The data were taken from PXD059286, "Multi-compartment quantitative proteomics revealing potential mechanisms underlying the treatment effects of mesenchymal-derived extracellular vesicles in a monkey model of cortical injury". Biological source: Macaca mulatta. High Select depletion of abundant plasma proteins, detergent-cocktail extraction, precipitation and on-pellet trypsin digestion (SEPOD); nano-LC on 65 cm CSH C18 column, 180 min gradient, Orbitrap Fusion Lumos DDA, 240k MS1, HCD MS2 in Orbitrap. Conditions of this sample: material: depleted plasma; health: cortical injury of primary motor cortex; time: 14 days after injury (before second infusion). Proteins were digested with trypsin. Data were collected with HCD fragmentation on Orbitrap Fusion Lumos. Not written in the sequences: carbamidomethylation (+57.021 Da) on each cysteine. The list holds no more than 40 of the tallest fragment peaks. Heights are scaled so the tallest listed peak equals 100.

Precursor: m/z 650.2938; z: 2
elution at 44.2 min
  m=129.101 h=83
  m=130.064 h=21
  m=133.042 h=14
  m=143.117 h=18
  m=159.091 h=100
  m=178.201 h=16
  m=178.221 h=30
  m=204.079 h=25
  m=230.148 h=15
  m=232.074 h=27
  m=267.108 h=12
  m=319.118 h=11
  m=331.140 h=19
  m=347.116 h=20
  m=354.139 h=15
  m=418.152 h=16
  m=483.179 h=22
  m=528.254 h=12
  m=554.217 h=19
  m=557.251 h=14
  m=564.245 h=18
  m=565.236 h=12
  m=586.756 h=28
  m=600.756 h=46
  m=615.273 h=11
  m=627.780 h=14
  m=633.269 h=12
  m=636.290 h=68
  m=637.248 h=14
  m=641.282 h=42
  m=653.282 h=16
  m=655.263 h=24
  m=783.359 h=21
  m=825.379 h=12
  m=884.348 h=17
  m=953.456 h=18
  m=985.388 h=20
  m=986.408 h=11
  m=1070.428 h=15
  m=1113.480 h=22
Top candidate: WCAVSEHEAT[-18.0106]K - 80%
Ions assigned: [(129.101, "y1-H2O"), (133.042, "C(cam) immonium"), (159.091, "W immonium"), (230.148, "y2"), (319.118, "a2"), (331.140, "int. CAV"), (347.116, "b2"), (354.139, "int. SEH"), (418.152, "b3"), (483.179, "int. SEHE"), (557.251, "y10 2+"), (641.282, "precursor-H2O 2+"), (783.359, "y7"), (953.456, "y9"), (1070.428, "b9"), (1113.480, "y10")]